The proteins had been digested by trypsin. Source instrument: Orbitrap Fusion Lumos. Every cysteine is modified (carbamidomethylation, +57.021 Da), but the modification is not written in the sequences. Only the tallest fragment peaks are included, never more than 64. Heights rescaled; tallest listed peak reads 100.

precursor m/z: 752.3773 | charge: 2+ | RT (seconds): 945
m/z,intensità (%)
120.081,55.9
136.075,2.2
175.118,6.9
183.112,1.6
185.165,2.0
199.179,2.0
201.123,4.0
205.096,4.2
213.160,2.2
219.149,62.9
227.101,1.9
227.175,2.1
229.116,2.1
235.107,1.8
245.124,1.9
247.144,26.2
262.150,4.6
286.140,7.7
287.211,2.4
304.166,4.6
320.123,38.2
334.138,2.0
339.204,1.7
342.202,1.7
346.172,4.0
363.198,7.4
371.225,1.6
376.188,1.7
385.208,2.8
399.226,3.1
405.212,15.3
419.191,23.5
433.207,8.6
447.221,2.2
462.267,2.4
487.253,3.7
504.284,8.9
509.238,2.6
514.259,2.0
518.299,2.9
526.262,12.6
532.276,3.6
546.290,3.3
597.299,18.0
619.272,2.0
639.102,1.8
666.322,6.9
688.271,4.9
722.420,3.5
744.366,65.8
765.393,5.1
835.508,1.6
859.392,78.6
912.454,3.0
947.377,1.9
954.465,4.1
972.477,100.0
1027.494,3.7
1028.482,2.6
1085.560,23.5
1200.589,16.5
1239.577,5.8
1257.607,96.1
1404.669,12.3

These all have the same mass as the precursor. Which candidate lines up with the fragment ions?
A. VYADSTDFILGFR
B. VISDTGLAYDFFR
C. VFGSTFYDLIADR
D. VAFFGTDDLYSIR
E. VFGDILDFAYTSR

Selected: E, VFGDILDFAYTSR.

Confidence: 99%
Fragment assignments:
| m/z | ion |
|---|---|
| 175.12 | y1 +R |
| 262.15 | y2 +S |
| 363.20 | y3 +T |
| 526.26 | y4 +Y |
| 597.30 | y5 +A |
| 744.37 | y6 +F |
| 859.39 | y7 +D |
| 972.48 | y8 +L |
| 1085.56 | y9 +I |
| 1200.59 | y10 +D |
| 1257.61 | y11 +G |
| 1404.67 | y12 +F |
| 247.14 | b2 +VF |
| 304.17 | b3 +G |
| 419.19 | b4 +D |
| 532.28 | b5 +I |
| 245.12 | y2-NH3 |
| 346.17 | y3-NH3 |
| 509.24 | y4-NH3 |
| 954.47 | y8-H2O |
| 219.15 | a2 |
| 504.28 | a5 |
| 199.18 | IL-CO internal |
| 201.12 | DI-CO internal |
| 205.10 | FG internal |
| 227.18 | IL internal |
| 229.12 | DI internal |
| 235.11 | AY internal |
| 286.14 | GDI internal |
| 320.12 | FGD internal |
| 334.14 | DFA internal |
| 342.20 | DIL internal |
| 376.19 | LDF internal |
| 399.23 | GDIL internal |
| 433.21 | FGDI internal |
| 447.22 | LDFA internal |
| 120.08 | imm F |
| 136.08 | imm Y |